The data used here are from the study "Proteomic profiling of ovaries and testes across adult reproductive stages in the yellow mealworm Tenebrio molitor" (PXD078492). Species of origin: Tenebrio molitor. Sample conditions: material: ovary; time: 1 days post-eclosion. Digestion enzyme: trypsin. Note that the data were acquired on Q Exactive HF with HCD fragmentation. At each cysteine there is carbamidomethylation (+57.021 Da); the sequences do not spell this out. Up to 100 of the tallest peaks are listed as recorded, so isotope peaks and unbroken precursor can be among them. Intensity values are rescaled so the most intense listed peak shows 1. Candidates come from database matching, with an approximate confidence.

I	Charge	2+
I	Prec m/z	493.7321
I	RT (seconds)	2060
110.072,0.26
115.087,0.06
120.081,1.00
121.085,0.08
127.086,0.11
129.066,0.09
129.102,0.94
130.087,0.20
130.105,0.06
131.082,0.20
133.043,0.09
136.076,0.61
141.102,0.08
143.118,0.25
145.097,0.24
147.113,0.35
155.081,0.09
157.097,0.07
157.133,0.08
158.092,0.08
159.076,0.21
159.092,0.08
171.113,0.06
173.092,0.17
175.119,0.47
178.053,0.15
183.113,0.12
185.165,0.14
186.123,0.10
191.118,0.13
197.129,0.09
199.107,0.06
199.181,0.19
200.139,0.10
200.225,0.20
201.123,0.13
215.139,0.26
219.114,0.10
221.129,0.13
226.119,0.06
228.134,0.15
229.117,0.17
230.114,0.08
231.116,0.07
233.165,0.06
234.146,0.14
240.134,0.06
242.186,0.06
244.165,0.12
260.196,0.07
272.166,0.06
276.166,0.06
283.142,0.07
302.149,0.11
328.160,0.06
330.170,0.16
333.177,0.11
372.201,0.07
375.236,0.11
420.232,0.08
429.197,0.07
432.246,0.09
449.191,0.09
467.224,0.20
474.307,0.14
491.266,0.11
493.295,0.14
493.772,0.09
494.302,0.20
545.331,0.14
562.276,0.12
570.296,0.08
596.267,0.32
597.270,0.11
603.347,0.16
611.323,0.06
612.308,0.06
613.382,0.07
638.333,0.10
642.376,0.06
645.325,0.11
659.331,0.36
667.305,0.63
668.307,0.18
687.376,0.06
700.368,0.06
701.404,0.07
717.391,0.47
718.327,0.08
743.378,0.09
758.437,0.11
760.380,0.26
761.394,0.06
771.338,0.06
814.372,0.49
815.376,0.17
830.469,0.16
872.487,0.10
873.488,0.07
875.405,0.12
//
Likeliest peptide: ATFAEYER (confidence 98%)
PTMs: none | Formula: C44H63N11O15 | Calculated mass: 985.4505 Da | Explained intensity: 31% | Bonds covered: 5 of 7 | Protein match: DNA-directed RNA polymerase subunit (GEV33_012226, A0A8J6L3N3) | Order not fixed by the main ion series: A1-T2, Y6-E7
Interpreted peaks: 120.08: imm(F), 667.31: y5, 136.08: imm(Y), 814.37: y6, 175.12: y1, 596.27: y4, 145.10: a2, 467.22: y3, 668.31: y5 isotope, 815.38: y6 isotope, 173.09: b2, 597.27: y4 isotope, 302.15: b3-H2O, 155.08: b2-H2O, 121.09: imm(F) isotope, 158.09: y1-NH3